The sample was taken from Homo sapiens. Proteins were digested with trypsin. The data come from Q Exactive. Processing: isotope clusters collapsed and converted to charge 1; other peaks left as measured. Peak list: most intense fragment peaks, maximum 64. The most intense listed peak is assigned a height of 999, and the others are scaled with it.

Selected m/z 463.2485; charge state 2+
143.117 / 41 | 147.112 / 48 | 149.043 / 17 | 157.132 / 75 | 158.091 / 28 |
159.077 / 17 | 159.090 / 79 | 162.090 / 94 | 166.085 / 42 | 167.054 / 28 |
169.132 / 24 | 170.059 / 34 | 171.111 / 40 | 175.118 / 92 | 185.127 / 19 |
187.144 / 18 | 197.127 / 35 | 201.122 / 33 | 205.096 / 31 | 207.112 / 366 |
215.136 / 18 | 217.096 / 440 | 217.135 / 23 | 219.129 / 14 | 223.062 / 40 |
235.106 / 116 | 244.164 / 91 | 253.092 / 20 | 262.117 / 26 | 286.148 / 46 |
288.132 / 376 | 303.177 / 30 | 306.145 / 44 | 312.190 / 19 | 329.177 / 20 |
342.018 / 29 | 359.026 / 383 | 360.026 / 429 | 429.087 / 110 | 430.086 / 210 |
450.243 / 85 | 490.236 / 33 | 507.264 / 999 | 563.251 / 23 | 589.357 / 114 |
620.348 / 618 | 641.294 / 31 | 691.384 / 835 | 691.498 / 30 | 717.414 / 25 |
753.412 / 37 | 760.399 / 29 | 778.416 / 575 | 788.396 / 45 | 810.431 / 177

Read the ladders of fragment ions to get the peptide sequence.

A precursor at m/z 463.2485 with charge 2+ means a neutral mass of 924.482 Da.

The y-ion series, read from the C-terminus, with a start of 19.018 (water plus a proton):
y1 175.118: +156.100 = R
y? 303.177: +128.059 = a gap (could be Q, or A + G, in either order)
y? 450.243: +147.066 = F
y? 507.264: +57.021 = G
y? 620.348: +113.084 = L/I
y? 691.384: +71.036 = A
y? 778.416: +87.032 = S
Whole peptide (MH+) minus the last y ion: 147.07 = F

Take a proton (1.007) as the start and read the b series from the N-terminus:
b2 235.106: +234.099 = a gap (could be A + Y, or F + S, or H + P, in either order)
b3 306.145: +71.039 = A

Combined: FSALGF(128.059 Da)R. These steps give only the mass of each gap. L is written for L/I.

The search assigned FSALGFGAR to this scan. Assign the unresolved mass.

GA accounts for the 128.059 gap (calc. 128.059).
The whole peptide comes to 924.482 Da, against 924.482 measured.

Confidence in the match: very strong
Labelled peaks:
ion	m/z
y1+	175.118
y3+	303.177
y4+	450.243
y5+	507.264
y6+	620.348
y7+	691.384
y8+	778.416
b2+	235.106
b3+	306.145
y1-NH3+	158.091
y3-NH3+	286.148
y5-NH3+	490.236
y8-H2O+	760.399
b2-H2O+	217.096
b3-H2O+	288.132
a2+	207.112
LG-CO internal	143.117
AL-CO internal	157.132
SA internal	159.077
LG internal	171.111
AL internal	185.127
GF internal	205.096
GFG internal	262.117
SALG internal	329.177